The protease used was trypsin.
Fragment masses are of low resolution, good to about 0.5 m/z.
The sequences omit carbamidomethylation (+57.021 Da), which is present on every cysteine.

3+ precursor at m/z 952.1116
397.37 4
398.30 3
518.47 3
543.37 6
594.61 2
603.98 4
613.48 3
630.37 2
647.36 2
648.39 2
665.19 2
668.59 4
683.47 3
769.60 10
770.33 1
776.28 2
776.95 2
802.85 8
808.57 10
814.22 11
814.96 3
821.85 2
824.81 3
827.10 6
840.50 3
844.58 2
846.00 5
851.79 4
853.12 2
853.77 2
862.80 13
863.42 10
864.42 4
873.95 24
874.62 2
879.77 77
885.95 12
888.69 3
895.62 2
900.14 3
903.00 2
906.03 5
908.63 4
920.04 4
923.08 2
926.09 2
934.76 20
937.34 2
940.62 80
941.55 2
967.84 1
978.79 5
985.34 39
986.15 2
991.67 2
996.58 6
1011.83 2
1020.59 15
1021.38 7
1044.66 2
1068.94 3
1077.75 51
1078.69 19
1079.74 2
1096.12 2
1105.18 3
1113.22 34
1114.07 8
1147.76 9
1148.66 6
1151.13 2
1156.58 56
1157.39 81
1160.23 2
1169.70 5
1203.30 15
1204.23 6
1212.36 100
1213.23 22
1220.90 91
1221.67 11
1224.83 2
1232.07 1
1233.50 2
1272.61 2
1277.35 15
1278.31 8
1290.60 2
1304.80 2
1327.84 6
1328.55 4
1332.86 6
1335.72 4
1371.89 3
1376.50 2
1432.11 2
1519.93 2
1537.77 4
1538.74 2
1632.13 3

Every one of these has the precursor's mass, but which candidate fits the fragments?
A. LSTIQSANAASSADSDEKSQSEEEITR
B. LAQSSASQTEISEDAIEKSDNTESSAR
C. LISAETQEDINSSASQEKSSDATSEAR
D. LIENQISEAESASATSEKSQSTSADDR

A fits best. b and y ions matched: 30 for A, 11 for B, 5 for C and 4 for D.

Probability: 99%
Interpreted peaks: 518.47 (y4), 543.37 (b5), 647.36 (y5), 683.47 (b7-H2O), 769.60 (y13++), 814.22 (y23+++), 827.10 (y14++), 862.80 (y15++), 863.42 (y7), 864.42 (y7 13C), 906.03 (y16++), 940.62 (y17-H2O++ or b10-NH3), 985.34 (y18++), 996.58 (b20++), 1020.59 (y19++), 1077.75 (y20++), 1113.22 (y21++), 1147.76 (y22-H2O++), 1156.58 (y22++), 1220.90 (y23++), 1277.35 (y24++), 1327.84 (y25++), 1335.72 (y11), 1537.77 (y13), 1538.74 (y13 13C)